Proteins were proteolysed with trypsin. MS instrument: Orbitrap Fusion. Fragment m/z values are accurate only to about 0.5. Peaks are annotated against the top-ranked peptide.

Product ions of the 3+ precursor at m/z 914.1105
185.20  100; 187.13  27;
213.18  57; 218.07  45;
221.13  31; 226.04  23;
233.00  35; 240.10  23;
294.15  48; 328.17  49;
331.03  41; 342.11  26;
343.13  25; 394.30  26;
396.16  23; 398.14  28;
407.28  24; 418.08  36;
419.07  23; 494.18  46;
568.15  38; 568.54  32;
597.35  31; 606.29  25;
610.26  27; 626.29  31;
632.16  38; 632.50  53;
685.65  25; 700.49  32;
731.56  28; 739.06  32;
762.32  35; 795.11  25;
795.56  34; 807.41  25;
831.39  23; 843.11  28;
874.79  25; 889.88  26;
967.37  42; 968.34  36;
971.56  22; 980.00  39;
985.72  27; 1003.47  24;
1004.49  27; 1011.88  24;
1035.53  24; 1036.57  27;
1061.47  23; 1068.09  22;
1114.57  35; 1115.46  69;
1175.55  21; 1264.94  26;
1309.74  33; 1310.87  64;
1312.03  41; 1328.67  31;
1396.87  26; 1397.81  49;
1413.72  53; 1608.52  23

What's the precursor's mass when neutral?
Using (m/z − 1.00728) × 3, the mass is 2739.310 Da.

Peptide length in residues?
Its length is 23 residues.

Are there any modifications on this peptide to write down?
Yes. On the peptide: oxidation on M22.

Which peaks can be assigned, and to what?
[(294.15, "y2 +M(ox)K"), (407.28, "y3 +I"), (632.50, "y5 +PQ"), (795.56, "y6 +Y"), (398.14, "y6 2+"), (967.37, "y8 +GD"), (1114.57, "y9 +F"), (1413.72, "y12 +PTT"), (889.88, "y15 2+ +HLD"), (1011.88, "y17 2+ +GW"), (1068.09, "y18 2+ +L"), (1264.94, "y21 2+ +DFM"), (213.18, "b2 +VL"), (328.17, "b3 +D"), (606.29, "b5 +FM"), (185.20, "a2")]

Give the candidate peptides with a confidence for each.
VLDFMLGWHLDPTTFGDYPQIM(ox)K, very strong